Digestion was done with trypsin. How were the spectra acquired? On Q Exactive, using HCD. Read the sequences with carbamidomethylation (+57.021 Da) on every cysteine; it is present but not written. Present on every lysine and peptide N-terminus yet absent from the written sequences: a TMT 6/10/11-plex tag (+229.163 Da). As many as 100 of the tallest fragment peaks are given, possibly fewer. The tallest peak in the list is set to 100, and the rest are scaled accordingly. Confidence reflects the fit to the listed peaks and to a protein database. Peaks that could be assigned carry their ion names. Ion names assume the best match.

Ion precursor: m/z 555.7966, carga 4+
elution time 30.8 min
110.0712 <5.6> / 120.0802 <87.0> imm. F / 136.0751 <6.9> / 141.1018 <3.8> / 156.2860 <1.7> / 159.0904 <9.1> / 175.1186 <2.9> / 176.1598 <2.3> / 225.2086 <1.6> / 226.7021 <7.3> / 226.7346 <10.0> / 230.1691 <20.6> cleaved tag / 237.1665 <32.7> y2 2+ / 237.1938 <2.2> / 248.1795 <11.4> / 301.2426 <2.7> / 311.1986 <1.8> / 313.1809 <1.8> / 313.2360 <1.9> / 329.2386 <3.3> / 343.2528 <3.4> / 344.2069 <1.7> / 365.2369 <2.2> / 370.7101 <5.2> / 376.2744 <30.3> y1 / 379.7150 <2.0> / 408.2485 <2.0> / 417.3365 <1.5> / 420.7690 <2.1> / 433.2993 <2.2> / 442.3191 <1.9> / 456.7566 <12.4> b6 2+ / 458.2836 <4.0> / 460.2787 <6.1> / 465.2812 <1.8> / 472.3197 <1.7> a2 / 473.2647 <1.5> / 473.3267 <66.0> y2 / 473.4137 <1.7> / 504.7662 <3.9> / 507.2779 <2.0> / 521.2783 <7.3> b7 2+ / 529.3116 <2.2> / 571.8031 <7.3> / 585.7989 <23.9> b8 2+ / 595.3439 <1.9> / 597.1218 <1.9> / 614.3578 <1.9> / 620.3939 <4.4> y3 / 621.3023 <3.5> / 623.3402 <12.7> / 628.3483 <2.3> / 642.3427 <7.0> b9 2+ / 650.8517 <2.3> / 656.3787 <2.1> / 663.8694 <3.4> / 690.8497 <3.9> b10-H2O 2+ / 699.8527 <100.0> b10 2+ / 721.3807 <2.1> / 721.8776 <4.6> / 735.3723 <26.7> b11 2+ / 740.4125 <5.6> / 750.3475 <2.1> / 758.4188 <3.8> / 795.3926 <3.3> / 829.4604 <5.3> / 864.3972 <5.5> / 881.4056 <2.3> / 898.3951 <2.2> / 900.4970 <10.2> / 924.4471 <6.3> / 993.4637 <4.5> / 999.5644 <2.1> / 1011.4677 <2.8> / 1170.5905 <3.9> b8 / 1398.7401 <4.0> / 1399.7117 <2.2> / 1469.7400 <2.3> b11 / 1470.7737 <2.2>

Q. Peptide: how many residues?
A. The peptide is 15 residues long.

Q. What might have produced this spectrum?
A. NRPLSDEELDAMFPK - 99%

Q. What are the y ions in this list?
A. y1, y2 and y3.

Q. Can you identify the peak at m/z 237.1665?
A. Ion y2 2+ is the peak at m/z 237.1665: the last 2 residues (PK), charge 2+.

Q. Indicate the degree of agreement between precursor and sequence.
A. The error is -4.0 ppm relative to the theoretical m/z of 555.7988.

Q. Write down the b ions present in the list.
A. b6, b7, b8, b9, b10 and b11.